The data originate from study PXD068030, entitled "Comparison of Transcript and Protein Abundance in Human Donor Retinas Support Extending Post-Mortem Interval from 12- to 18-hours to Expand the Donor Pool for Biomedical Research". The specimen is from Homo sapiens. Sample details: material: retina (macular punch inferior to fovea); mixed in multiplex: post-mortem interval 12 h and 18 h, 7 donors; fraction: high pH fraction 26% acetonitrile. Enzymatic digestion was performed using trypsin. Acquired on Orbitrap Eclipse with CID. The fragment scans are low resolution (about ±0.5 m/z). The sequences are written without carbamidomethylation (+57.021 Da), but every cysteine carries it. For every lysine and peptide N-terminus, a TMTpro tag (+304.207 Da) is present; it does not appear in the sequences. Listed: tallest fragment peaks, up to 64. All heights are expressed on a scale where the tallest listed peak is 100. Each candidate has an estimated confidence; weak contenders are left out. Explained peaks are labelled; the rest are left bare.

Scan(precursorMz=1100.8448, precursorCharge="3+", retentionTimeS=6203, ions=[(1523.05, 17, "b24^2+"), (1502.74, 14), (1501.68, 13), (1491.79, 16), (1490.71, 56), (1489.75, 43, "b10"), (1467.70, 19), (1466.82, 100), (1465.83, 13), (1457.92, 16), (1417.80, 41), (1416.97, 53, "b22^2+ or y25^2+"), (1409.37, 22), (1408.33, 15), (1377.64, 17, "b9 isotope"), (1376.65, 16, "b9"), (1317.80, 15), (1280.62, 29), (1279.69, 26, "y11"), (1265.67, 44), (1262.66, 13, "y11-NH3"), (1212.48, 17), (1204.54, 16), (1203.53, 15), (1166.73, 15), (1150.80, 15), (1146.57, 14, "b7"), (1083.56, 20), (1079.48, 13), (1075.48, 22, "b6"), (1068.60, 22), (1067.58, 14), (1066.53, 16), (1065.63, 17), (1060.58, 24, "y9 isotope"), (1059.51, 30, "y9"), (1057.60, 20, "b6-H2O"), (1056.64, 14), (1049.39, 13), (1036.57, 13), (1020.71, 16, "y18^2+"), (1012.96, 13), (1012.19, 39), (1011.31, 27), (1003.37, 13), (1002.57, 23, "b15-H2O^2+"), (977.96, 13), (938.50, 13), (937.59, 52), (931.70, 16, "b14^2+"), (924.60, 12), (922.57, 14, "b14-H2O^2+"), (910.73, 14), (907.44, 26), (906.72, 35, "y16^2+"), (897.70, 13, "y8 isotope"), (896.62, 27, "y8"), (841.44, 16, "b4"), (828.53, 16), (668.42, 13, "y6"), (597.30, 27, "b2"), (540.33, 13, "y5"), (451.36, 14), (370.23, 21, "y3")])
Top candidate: YEPFSFADDIGSNNCGYYDLQAVLTH
Assignment confidence: 99%
Runners-up: none
Mods: only the fixed ones; Chemical formula: C142[13C]7H211N33[15N]2O48S; Calculated monoisotopic mass: 3299.5042 Da; Precursor mass error: +2.5 ppm; Matched intensity: 37%; Bond coverage: 15 of 25; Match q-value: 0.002; Residues whose order the peaks leave open: Y1-E2, P3-F4, S5-F6, G11-N14, G16-Y17, D19-L20, A22-V23, T25-H26